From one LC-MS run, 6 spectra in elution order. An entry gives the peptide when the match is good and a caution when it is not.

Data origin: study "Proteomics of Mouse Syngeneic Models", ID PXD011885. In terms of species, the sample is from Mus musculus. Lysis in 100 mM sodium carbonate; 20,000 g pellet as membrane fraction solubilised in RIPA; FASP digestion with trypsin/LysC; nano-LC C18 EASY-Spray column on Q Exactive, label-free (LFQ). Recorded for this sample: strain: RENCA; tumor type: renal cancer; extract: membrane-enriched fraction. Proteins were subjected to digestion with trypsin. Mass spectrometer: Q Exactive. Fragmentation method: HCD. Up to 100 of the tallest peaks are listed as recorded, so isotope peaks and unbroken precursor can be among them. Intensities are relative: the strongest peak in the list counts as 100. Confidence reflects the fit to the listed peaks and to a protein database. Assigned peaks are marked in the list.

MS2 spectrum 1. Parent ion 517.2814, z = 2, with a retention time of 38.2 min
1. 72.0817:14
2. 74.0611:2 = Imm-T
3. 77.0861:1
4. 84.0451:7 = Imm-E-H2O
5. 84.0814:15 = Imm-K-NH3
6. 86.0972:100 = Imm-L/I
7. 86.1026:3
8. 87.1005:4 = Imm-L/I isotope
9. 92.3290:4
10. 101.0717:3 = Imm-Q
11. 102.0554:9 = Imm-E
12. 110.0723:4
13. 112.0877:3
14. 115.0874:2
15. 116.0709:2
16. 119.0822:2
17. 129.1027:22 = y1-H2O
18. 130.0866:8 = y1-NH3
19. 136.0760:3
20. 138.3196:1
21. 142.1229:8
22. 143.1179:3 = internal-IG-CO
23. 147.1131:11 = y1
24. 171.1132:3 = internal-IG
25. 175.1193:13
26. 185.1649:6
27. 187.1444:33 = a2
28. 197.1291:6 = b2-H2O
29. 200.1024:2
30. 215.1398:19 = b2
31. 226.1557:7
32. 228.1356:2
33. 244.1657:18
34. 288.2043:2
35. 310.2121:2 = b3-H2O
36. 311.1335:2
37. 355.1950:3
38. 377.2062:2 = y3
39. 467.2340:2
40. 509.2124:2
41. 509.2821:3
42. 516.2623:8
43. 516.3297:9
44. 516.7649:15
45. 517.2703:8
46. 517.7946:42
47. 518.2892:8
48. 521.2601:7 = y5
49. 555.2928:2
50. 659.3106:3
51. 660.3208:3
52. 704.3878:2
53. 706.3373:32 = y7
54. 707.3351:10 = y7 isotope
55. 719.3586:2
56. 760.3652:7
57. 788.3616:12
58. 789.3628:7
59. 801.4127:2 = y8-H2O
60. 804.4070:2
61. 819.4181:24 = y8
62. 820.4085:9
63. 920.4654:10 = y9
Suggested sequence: ITIGQGSTEK (99%)
Precursor mass error: +3.0 ppm
Backbone bonds with an ion: 6 of 9

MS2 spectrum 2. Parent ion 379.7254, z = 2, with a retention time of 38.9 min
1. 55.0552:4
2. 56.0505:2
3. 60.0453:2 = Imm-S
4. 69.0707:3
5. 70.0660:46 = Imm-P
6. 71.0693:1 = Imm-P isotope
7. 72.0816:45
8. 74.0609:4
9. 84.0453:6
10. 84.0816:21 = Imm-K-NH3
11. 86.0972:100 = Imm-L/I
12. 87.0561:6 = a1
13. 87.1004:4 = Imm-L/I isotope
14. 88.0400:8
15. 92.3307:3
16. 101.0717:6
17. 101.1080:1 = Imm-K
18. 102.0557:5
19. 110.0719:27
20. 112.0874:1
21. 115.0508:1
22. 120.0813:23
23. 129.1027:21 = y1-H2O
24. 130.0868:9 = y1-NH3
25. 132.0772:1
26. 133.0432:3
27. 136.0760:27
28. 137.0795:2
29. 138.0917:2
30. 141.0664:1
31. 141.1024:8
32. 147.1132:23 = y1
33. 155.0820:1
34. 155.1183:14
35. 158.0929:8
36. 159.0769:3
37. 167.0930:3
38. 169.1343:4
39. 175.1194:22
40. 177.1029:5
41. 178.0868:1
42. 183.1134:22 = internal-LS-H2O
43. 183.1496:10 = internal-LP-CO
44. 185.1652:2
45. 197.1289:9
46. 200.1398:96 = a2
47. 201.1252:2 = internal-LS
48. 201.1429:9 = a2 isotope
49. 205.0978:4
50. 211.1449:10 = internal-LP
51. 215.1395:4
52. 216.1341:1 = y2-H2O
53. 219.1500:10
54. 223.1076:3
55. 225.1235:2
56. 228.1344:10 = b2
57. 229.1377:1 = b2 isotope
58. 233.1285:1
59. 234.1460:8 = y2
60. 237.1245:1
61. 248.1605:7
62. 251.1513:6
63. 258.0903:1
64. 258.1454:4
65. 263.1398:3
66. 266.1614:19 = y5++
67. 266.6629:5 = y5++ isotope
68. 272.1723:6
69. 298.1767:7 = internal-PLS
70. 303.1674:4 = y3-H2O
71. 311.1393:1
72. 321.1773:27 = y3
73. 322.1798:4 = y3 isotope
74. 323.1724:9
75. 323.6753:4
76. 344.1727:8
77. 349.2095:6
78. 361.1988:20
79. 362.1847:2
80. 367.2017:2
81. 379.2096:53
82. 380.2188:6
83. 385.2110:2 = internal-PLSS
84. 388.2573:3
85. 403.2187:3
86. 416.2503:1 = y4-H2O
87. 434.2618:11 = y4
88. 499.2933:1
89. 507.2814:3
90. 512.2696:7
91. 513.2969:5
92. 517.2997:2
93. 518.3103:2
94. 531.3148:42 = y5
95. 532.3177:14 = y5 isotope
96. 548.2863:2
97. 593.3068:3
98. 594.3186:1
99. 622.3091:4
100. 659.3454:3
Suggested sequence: NLPLSSK (95%)
Precursor mass error: +3.7 ppm
Backbone bonds with an ion: 5 of 6

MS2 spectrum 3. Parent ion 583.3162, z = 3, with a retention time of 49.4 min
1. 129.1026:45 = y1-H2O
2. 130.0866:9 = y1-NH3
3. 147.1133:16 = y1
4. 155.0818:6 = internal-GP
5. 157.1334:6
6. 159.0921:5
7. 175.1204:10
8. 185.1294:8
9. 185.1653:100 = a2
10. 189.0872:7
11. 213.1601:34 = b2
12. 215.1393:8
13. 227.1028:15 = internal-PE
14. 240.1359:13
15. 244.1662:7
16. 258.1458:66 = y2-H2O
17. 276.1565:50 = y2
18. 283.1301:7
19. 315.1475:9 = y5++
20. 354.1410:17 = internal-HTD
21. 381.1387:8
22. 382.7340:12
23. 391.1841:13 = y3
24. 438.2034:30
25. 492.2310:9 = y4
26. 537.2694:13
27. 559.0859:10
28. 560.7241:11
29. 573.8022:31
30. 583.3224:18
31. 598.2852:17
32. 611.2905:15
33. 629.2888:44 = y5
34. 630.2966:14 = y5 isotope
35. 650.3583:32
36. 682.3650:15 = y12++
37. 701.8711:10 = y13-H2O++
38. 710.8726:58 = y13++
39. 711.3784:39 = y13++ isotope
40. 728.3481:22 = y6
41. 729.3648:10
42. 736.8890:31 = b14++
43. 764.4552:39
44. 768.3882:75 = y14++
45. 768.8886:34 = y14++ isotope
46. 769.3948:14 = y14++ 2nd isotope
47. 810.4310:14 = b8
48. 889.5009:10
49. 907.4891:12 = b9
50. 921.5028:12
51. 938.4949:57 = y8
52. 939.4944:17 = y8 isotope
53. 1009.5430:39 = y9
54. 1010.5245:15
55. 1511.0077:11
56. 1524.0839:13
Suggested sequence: VLDGPEKAPIVHTDEK (99%)
Precursor mass error: +6.6 ppm
Backbone bonds with an ion: 12 of 15

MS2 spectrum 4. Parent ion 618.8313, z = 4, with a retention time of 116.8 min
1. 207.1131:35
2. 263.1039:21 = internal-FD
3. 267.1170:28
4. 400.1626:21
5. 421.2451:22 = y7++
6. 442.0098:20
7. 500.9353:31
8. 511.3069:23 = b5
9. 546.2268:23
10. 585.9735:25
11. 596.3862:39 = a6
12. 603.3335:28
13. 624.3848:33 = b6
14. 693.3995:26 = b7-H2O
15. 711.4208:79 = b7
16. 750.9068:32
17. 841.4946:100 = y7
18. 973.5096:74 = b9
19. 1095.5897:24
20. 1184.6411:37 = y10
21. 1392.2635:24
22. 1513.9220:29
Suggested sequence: GSRPLLSFDPAFDDLPHYALLK (90%)
Precursor mass error: +4.5 ppm
Backbone bonds with an ion: 6 of 21

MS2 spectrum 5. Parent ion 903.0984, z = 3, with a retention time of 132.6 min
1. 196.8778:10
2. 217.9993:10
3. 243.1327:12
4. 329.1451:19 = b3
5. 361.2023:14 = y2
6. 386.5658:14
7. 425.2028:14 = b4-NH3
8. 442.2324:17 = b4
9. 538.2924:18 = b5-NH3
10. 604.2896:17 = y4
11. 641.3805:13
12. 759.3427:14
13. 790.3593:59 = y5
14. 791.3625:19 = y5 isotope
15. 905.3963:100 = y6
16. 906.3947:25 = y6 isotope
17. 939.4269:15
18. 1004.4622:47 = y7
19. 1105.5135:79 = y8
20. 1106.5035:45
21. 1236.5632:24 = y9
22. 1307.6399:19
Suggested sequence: QAELILQSIDSDGTMTVDWNEWR (90%)
Precursor mass error: +5.1 ppm
Backbone bonds with an ion: 9 of 22

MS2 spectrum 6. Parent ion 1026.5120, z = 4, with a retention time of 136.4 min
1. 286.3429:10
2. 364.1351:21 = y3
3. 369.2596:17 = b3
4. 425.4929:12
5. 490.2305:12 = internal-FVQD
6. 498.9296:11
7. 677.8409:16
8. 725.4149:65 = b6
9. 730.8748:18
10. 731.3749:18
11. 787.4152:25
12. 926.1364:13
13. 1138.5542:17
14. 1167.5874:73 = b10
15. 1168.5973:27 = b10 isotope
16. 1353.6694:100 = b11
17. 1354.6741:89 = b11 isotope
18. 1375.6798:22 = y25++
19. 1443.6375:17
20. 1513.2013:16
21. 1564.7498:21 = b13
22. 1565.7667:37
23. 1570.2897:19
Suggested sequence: RVLPC[+57.0215]VPSEEWPNPPTLQEAGLSHTEVLFVQDLTDE (60%) / none of these (40%)